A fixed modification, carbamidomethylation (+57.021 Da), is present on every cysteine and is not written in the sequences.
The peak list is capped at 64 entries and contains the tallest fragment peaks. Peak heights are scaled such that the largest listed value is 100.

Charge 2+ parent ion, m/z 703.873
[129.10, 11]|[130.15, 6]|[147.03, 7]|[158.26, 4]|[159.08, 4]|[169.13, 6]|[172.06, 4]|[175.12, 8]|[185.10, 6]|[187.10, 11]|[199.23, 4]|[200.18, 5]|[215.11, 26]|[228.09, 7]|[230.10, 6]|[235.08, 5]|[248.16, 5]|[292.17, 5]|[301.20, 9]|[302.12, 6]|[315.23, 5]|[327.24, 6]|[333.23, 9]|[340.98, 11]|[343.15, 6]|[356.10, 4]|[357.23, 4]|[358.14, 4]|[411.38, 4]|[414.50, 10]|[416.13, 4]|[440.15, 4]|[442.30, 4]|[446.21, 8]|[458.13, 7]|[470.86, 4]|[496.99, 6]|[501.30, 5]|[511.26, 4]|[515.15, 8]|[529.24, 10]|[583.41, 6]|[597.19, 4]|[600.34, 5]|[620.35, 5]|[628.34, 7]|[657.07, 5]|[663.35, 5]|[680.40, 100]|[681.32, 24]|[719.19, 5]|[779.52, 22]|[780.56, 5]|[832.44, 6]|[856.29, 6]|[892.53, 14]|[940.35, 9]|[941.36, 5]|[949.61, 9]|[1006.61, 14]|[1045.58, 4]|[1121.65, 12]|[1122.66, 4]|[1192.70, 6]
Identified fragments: {"y1": 175.12, "y3": 333.23, "y4": 446.21, "y5": 583.41, "y6": 680.40, "y7": 779.52, "y8": 892.53, "y9": 949.61, "y10": 1006.61, "y11": 1121.65, "y12": 1192.70, "b2": 215.11, "b5": 458.13, "b6": 515.15, "b7": 628.34, "y2-H2O": 228.09, "y3-H2O": 315.23, "y6-NH3": 663.35, "b5-H2O": 440.15, "a2": 187.10, "a7": 600.34, "y6 M+1": 681.32, "y7 M+1": 780.56, "y11 M+1": 1122.66}
Sequences that fit:
1) VDADGGLVPHLSAR	99%
PTMs: none
Explained intensity: 59%
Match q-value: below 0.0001
Precursor neutral mass: 1405.731 Da

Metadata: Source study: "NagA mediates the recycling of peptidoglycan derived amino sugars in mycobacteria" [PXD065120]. Organism of origin: Mycolicibacterium smegmatis. Experimental condition: material: whole cells; medium: Middlebrook 7H9; time: mid-exponential phase (OD600 0.8); genotype: wild type. Protease used: trypsin. The instrument in this experiment was Orbitrap Fusion. Fragment m/z values are accurate only to about 0.5.